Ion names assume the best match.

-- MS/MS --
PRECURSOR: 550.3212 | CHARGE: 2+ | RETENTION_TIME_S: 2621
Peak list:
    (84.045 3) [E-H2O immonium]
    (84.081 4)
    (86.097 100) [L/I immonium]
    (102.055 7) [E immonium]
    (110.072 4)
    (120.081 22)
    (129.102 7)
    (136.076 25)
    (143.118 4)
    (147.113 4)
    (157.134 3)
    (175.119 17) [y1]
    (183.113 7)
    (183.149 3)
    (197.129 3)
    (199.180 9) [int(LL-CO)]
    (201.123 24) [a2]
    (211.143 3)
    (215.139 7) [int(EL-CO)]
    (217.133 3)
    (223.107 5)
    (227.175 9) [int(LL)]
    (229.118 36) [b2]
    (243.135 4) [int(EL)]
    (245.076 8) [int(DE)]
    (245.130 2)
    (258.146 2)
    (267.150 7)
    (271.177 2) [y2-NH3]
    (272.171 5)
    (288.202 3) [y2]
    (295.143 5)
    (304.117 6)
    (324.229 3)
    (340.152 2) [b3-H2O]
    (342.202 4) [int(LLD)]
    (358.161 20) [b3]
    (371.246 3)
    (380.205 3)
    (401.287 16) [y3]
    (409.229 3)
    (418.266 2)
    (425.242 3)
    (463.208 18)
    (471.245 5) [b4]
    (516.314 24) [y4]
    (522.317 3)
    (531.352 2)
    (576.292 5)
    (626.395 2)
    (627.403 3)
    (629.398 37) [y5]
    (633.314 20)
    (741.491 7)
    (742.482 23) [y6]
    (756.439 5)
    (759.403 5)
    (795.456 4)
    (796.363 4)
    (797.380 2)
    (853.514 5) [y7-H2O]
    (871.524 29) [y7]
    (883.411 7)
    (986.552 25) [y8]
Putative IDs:
1. LDELLDLIR, probability 0.99
Calculated monoisotopic mass: 1098.6285 Da; Precursor mass error: -0.6 ppm; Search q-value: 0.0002; From protein: Fibrinogen C-terminal domain-containing protein (PMEA_00019399, A0AAU9X9I2)

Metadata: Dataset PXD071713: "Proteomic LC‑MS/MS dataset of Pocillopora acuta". Organism of origin: Pocillopora acuta. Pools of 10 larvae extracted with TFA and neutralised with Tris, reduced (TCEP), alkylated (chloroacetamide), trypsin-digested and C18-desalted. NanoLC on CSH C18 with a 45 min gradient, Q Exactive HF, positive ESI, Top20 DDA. Digested with trypsin. Spectra were recorded on Q Exactive HF using HCD fragmentation.